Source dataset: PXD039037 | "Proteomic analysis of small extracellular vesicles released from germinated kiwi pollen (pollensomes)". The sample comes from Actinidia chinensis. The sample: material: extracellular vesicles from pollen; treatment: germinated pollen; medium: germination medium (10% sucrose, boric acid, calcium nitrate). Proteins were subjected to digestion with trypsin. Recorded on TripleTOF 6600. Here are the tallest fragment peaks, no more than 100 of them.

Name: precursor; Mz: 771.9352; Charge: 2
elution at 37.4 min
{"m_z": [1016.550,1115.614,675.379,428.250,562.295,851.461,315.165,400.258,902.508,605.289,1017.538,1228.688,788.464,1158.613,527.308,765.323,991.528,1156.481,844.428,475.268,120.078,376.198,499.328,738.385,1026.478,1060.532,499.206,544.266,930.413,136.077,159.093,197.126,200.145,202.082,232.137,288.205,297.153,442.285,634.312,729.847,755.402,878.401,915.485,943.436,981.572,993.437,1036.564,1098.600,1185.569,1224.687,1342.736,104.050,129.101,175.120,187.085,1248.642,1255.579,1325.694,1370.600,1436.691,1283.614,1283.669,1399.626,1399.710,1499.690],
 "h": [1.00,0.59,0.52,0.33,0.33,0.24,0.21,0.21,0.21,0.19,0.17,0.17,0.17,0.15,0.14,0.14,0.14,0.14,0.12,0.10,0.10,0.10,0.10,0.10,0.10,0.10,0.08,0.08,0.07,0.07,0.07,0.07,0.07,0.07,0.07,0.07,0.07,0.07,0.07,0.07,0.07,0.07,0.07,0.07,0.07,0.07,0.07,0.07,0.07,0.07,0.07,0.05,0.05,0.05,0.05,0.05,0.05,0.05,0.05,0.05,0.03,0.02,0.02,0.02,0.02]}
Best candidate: LSNLVNNLISVGSGR (99%)
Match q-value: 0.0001
Observed mass: 1541.856 Da
Residues whose order the peaks leave open: L1-S2
Matched peaks: 175.120 [y1]; 202.082 [int. SN]; 232.137 [y2]; 297.153 [b3-18]; 315.165 [b3]; 376.198 [y4]; 400.258 [a4]; 428.250 [b4]; 475.268 [y5]; 527.308 [b5]; 562.295 [y6]; 675.379 [y7]; 738.385 [b7-17]; 755.402 [b7]; 788.464 [y8]; 851.461 [b8-17]; 902.508 [y9]; 981.572 [b9]; 1016.550 [y10]; 1098.600 [y11-17]; 1115.614 [y11]; 1224.687 [b12]; 1228.688 [y12]; 1325.694 [y13-17]; 1342.736 [y13]